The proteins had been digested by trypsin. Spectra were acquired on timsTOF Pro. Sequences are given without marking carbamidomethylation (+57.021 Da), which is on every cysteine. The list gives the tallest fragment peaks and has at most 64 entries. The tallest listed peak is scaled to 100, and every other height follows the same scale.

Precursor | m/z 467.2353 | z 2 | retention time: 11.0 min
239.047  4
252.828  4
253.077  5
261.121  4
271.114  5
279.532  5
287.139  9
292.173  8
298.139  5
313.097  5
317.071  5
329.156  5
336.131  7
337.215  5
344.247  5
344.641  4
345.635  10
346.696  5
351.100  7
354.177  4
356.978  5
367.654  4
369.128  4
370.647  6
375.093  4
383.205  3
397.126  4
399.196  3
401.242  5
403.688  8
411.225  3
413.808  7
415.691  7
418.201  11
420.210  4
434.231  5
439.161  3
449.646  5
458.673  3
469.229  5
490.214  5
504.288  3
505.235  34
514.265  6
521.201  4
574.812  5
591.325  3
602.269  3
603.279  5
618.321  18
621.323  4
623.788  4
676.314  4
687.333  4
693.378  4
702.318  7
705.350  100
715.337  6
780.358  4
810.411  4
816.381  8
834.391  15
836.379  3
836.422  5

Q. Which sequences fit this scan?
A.
1. VESLSGGER, probability 0.99

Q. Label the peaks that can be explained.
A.
* 287.14 = y2-NH3
* 298.14 = b3-H2O
* 411.23 = b4-H2O
* 418.20 = y4
* 505.24 = y5
* 618.32 = y6
* 687.33 = y7-H2O
* 705.35 = y7
* 816.38 = y8-H2O
* 834.39 = y8

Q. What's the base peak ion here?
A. mz=705.350; ion=y7; description=the last 7 residues (SLSGGER), charge 1+

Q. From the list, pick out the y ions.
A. y4, y5, y6, y7 and y8.